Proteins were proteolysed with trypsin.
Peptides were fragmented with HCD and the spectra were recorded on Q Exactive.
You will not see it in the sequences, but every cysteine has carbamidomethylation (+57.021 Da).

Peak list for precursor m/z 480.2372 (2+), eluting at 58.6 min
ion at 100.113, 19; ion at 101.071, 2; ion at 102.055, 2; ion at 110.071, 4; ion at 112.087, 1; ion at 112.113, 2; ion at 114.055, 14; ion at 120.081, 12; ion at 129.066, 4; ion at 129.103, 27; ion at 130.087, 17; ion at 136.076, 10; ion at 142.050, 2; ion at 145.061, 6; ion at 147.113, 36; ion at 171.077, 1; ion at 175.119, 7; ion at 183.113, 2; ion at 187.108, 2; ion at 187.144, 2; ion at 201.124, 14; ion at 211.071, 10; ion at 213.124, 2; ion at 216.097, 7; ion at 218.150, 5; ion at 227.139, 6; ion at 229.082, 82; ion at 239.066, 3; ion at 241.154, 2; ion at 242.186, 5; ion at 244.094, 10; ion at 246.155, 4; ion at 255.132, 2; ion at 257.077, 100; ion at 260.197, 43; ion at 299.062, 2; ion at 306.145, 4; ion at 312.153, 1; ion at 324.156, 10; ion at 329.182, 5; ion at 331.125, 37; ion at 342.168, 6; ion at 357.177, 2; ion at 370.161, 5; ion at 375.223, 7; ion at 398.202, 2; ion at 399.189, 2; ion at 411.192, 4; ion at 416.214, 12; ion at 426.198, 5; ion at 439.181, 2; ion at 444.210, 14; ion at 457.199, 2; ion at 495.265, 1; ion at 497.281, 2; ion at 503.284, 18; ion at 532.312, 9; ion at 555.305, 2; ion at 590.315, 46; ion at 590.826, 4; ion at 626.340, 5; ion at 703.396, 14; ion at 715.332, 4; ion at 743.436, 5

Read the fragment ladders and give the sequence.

In neutral form, the 2+ precursor at m/z 480.2372 has a mass of 958.460 Da.

y fragments, read from the C-terminus, starting with one water and one proton (19.018):
y1 147.113: +128.095 = K
y2 260.197: +113.084 = L/I
y3 375.223: +115.026 = D
y ion 503.284: +128.061 = maybe Q, or A + G; order not shown
y ion 590.315: +87.031 = S
y ion 703.396: +113.081 = L/I
Gap between the last y ion and the whole peptide (MH+): 256.07 = residues not identified by this step

b ladder, starting at 1.007 for a proton, read from the N-terminus:
b1 142.050: +141.043 = D with the terminal +26.02
b2 257.077: +115.027 = D
b3 370.161: +113.084 = L/I

So far the sequence reads (+26.02)-DDLS<gap 128.061>DLK, with masses in place of the unread parts. L = Leu or Ile.

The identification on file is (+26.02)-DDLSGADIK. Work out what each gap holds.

The gap of 128.061 is GA, calculated 128.059.
Peptide mass: 958.461 Da (calculated).

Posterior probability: 85%
Fragment assignments:
- 101.071: internal-GA-CO
- 114.055: a1
- 129.066: internal-GA
- 129.103: y1-H2O
- 130.087: y1-NH3
- 142.050: b1
- 145.061: internal-SG
- 147.113: y1
- 183.113: internal-LS-H2O
- 201.124: internal-LS
- 216.097: internal-SGA
- 229.082: a2
- 239.066: b2-H2O
- 242.186: y2-H2O
- 244.094: internal-GAD
- 257.077: b2
- 260.197: y2
- 329.182: internal-LSGA
- 331.125: internal-SGAD
- 342.168: a3
- 357.177: internal-GADI
- 370.161: b3
- 375.223: y3
- 439.181: b4-H2O
- 503.284: y5
- 590.315: y6
- 703.396: y7